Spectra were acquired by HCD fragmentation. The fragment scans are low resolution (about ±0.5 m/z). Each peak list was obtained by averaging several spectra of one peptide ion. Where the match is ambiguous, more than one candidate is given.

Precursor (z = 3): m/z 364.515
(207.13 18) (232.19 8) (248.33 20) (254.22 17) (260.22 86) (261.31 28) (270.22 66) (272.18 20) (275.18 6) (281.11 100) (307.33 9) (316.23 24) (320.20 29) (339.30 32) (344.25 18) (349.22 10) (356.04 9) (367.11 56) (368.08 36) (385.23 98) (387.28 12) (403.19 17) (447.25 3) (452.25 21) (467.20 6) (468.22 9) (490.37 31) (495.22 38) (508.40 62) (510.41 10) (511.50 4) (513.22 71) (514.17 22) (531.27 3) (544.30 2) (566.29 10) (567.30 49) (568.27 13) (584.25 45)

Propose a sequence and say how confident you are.
C[Carbamidomethyl]HSQAFTIK
Confidence in the match: high, 95%

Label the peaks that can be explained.
248.33	b_4-H2O(2+)
260.22	y_2
270.22	a_2
344.25	y_3-NH3
367.11	b_3-H2O
385.23	b_3
508.40	y_4
513.22	b_4
514.17	b_4+i
584.25	b_5

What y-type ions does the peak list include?
y2 and y4.